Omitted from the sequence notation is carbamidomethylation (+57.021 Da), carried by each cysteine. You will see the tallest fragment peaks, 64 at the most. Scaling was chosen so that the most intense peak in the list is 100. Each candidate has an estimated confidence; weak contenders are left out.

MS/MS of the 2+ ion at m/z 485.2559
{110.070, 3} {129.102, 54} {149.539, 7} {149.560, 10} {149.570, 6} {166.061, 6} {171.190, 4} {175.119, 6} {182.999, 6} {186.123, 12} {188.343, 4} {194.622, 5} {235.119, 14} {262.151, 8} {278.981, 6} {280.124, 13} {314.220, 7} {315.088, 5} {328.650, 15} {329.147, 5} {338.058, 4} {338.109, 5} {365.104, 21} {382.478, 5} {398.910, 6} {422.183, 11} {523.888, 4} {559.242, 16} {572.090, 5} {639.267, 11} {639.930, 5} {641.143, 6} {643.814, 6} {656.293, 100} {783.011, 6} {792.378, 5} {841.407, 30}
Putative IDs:
1. KGKPHCSR, probability 99%
Mods: only the fixed ones
Molecular formula: C39H68N16O11S
Precursor mass error: -0.2 ppm
Share of listed intensity explained: 55%
Cleavages seen: 7 of 7
Protein match: Large ribosomal subunit protein eL6 (RPL6, Q02878)
Location: 39-46
Precursor neutral mass: 968.497 Da
Order not fixed by the main ion series: none
Peaks accounted for:
ion	m/z
imm(H)	110.070
y1	175.119
b2	186.123
int(PH)	235.119
y2	262.151
y4 2+	280.124
b3	314.220
y5 2+	328.650
y3	422.183
y4	559.242
y5-NH3	639.267
y5	656.293
y7	841.407

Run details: The origin of the sample is Homo sapiens. Whole cell extracts of MCF-7 cells stably expressing Flag-Nedd8 were affinity purified with anti-Flag affinity gel; LC-MS/MS on a Q Exactive. Sample details: strain: MCF-7; material: cells; health: breast cancer cell line; extract: anti-Flag affinity purification. The digestion used trypsin. Setup: Q Exactive, HCD.